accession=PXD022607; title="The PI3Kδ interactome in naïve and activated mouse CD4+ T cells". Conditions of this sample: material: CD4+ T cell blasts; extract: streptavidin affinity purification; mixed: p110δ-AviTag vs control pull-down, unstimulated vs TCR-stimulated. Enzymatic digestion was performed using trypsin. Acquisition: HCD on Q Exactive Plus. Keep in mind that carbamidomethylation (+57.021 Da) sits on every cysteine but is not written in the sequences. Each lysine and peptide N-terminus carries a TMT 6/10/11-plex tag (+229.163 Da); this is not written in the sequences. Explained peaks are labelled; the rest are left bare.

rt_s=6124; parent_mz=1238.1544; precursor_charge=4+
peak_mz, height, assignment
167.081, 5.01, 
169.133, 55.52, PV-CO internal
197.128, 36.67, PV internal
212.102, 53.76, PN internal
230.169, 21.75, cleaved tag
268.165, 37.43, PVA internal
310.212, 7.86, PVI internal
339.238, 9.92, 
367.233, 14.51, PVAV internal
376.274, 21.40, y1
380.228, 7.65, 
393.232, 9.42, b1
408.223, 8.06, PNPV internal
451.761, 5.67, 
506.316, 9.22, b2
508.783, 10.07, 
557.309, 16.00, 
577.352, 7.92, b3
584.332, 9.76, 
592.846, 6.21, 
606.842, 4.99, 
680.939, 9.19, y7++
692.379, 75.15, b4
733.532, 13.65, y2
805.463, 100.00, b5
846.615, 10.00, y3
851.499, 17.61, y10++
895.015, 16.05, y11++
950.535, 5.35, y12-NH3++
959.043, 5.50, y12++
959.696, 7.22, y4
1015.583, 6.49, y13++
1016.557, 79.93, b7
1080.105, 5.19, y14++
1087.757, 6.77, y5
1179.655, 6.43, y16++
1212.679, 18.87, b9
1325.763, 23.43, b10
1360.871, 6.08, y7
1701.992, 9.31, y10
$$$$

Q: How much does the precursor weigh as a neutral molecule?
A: 4948.588 Da, from (m/z − 1.00728) × 4.

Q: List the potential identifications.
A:
#1 YLADLPNPVIPVAVYNEM[Oxidation]M[Oxidation]SLAQELQSPEDCIQLLKK	confident, 99%

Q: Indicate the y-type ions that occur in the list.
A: y1, y2, y3, y4, y5, y7, y10, y11, y12, y13, y14 and y16.

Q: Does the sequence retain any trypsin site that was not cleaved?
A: Missed after K36; count 1.

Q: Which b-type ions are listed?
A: b1, b2, b3, b4, b5, b7, b9 and b10.